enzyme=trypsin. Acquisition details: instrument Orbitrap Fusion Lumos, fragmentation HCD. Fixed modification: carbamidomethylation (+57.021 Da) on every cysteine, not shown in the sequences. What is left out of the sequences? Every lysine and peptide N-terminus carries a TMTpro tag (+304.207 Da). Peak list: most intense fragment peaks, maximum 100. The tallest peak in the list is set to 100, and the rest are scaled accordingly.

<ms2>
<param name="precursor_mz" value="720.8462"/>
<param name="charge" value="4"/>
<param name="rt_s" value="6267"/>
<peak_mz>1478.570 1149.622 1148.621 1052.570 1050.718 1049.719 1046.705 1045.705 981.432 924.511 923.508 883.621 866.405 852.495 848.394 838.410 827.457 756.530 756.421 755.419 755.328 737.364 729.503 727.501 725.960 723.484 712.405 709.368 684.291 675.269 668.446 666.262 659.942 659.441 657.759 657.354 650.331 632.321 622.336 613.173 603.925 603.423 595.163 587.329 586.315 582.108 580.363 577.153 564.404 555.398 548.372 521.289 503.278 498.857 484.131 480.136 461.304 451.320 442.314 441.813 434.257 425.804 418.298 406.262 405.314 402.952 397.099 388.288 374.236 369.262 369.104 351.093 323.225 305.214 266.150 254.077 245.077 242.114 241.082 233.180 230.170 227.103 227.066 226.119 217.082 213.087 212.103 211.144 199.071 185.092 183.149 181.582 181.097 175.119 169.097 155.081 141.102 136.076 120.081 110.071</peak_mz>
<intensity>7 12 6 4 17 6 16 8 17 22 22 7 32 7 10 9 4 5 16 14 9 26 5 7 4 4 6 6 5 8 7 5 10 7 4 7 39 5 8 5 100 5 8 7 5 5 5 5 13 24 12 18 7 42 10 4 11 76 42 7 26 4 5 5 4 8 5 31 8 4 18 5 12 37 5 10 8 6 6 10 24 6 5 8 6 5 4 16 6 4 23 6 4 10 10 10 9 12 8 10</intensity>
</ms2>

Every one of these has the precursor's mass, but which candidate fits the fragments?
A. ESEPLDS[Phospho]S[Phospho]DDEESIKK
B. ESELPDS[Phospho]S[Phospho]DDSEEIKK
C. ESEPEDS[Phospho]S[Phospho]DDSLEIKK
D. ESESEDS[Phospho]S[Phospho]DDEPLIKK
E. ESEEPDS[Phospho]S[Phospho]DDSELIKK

Answer: D
Ion matches (b and y): 7 for A, 7 for B, 7 for C, 15 for D and 8 for E.

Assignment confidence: secure
What each peak is:
int PL-CO: 183.15
int SE-H2O: 199.07
int PL: 211.14
int SE: 217.08
int ED-H2O: 227.07
int EP: 227.10
int ED: 245.08
tag ion: 305.21
y5+++: 402.95
a1: 406.26
b1: 434.26
y2++: 442.31
y1: 451.32
y3++: 498.86
b2-H2O: 503.28
b2: 521.29
y4++: 555.40
y5++: 603.93
a3: 622.34
b3-H2O: 632.32
b3: 650.33
y6-H2O++: 659.44
y6-H2O++ isotope: 659.94
y6++: 668.45
a4: 709.37
y7++: 725.96
b4: 737.36
int PLIK: 756.53
a5: 838.41
b5-H2O: 848.39
b5: 866.41
y2: 883.62
b6: 981.43